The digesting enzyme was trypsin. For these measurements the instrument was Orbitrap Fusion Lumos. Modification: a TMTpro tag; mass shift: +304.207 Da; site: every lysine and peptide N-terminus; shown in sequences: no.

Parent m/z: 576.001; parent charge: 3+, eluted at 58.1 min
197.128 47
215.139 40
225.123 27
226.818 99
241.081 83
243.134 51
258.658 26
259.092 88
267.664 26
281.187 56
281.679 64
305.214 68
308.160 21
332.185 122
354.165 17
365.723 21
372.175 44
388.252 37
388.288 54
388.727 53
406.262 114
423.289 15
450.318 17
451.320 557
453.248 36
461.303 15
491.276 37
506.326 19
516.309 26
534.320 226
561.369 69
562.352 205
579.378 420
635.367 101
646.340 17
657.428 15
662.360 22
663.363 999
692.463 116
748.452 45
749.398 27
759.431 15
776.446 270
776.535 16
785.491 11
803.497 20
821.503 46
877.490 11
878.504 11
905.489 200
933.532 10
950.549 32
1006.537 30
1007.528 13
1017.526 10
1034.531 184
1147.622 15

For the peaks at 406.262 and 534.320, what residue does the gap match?
It works out to 128.058, which fits glutamine (Q) (residue mass 128.059).

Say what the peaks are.
215.14 (internal Q(deam)I-CO), 241.08 (internal EE-H2O), 243.13 (internal Q(deam)I), 259.09 (internal EE), 281.68 (y2-NH3(2+)), 305.21 (tag ion), 354.17 (internal Q(deam)IE-H2O), 372.18 (internal Q(deam)IE), 406.26 (b1), 451.32 (y1), 506.33 (a2), 516.31 (b2-H2O), 534.32 (b2), 561.37 (y2-H2O), 562.35 (y2-NH3), 579.38 (y2), 635.37 (a3), 646.34 (b3-NH3), 663.36 (b3), 692.46 (y3), 748.45 (a4), 776.45 (b4), 803.50 (y4-H2O), 821.50 (y4), 877.49 (a5), 905.49 (b5), 950.55 (y5), 1006.54 (a6), 1034.53 (b6), 1147.62 (b7)

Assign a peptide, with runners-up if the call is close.
TQQ(deam)IEELQK
Confidence: high

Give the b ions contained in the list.
b1, b2, b3, b4, b5, b6 and b7.